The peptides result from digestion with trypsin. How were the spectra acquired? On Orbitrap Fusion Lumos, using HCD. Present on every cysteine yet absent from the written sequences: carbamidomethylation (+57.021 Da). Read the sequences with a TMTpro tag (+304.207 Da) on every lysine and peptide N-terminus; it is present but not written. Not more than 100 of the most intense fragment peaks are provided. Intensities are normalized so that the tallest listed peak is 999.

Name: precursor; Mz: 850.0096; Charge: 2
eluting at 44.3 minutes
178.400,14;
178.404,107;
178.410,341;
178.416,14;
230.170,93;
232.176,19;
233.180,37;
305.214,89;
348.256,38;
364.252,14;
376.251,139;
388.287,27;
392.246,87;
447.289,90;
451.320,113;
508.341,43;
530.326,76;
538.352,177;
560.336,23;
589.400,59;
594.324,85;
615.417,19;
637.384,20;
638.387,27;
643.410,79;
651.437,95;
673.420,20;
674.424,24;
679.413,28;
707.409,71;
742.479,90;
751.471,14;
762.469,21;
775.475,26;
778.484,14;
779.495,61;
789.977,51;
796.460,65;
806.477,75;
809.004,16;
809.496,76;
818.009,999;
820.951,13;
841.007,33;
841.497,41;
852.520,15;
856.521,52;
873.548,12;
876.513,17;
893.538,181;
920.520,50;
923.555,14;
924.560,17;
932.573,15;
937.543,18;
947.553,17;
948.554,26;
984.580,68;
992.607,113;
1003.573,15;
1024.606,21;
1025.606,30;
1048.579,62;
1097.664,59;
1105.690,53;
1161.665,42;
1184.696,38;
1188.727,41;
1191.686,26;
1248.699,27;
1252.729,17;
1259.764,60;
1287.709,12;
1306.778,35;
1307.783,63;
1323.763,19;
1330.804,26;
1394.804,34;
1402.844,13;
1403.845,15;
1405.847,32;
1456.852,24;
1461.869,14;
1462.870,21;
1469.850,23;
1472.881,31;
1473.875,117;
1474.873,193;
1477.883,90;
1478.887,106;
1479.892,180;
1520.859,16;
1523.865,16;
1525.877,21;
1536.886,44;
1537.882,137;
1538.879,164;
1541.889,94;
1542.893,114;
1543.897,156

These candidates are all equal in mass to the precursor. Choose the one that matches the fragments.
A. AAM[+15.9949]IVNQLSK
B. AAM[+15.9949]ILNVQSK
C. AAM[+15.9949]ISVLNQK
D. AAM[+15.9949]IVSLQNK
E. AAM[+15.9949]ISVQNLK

Answer: A

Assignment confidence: secure, 99%
Peak labels: y1 at 451.320; y2 at 538.352; y3 at 651.437; y4 at 779.495; y5 at 893.538; y6 at 992.607; y7 at 1105.690; y8 at 1252.729; y9 at 1323.763; b1 at 376.251; b2 at 447.289; b3 at 594.324; b4 at 707.409; b5 at 806.477; b6 at 920.520; b7 at 1048.579; b8 at 1161.665; b9 at 1248.699; y4-NH3 at 762.469; y5-NH3 at 876.513; y8-CH4SO at 1188.727; y9-CH4SO at 1259.764; b3-CH4SO at 530.326; b4-CH4SO at 643.410; b5-CH4SO at 742.479; b6-CH4SO at 856.521; b7-CH4SO at 984.580; b8-CH4SO at 1097.664; b9-CH4SO at 1184.696; a1 at 348.256; a4 at 679.413; a5 at 778.484; prec-CH4SO++ at 818.009; prec-H2O++ at 841.007; prec-NH3++ at 841.497; tag ion at 305.214